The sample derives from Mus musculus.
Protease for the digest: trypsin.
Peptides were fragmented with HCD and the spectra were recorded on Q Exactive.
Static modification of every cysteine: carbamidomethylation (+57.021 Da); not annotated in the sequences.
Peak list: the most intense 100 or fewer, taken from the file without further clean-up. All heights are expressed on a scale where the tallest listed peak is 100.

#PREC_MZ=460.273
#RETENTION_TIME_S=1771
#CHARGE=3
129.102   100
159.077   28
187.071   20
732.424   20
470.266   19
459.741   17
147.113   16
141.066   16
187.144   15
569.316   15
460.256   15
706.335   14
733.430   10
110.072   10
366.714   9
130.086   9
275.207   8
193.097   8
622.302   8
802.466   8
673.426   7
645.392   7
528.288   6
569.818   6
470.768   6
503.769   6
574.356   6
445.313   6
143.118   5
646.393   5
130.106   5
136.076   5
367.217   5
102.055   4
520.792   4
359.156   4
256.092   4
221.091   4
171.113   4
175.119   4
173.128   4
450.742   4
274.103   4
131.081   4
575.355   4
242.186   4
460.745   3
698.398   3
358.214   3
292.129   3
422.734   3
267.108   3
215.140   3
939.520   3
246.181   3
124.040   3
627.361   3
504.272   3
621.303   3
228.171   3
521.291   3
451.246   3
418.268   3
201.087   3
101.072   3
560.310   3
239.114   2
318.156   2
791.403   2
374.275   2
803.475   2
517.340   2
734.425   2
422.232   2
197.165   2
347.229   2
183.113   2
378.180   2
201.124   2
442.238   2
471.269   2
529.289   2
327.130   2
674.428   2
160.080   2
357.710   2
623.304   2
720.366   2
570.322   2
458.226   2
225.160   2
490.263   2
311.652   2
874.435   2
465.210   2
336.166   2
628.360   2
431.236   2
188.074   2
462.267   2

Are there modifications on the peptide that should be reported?
No modification to report.

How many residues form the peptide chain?
It contains 13 residues.

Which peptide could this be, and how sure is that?
1) LKPTHEGVVATVK (confidence 98%)

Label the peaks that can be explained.
102.055 imm. E, 110.072 imm. H, 129.102 y1-H2O, 130.086 y1-NH3, 130.106 y1-H2O M+1, 147.113 y1, 201.124 y4-NH3++, 225.160 b2-NH3, 228.171 y2-H2O, 242.186 b2, 246.181 y2, 318.156 int(PTH-H2O), 336.166 int(PTH), 347.229 y3, 418.268 y4, 422.734 b8-H2O++, 465.210 int(PTHE), 470.266 y9++, 470.768 y9++ M+1, 471.269 y9++ M+2, 517.340 y5, 520.792 y10++, 521.291 y10++ M+1, 569.316 y11++, 569.818 y11++ M+1, 570.322 y11++ M+2, 621.303 int(PTHEGV), 673.426 y7, 674.428 y7 M+1, 802.466 y8, 803.475 y8 M+1, 939.520 y9

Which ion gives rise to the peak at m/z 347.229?
The signal at m/z 347.229 is annotated y3: the last 3 residues (TVK), charge 1+.